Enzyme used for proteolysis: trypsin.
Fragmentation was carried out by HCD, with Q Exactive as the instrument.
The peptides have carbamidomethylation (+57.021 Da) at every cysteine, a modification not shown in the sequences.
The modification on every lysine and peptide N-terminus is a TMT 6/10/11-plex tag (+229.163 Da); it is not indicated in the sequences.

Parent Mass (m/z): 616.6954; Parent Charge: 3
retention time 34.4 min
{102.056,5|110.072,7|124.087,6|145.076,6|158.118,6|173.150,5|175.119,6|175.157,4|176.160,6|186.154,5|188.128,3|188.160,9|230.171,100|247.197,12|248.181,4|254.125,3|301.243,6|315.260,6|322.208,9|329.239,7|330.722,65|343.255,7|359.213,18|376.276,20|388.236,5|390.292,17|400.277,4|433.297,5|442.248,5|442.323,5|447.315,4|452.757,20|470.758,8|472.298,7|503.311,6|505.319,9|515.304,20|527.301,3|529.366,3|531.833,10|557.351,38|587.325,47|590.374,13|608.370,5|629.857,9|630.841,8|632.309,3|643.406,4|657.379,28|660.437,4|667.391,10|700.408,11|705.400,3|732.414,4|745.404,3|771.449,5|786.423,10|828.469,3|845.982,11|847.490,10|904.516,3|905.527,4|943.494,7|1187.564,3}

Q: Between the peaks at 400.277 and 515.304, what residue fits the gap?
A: The residue mass of aspartate (D) is 115.027, which matches the gap of 115.027.

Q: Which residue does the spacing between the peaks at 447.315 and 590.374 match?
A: That is a gap of 143.059, so it matches glutamate (E) with methylation (residue mass 143.058).

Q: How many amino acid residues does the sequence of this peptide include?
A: It has 11 residues.

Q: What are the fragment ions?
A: {"y1": 376.276, "y2": 447.315, "y3": 590.374, "y4": 705.400, "y5^2": 531.833, "y8^2": 667.391, "b1": 343.255, "b2": 400.277, "b3": 515.304, "b6": 786.423, "b8^2": 629.857, "a1": 315.260, "whole tag": 230.171}

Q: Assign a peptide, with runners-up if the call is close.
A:
1. LGDGVDKDE[Methyl]AK, probability 0.90

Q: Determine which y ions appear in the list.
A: y1, y2, y3, y4, y5 and y8.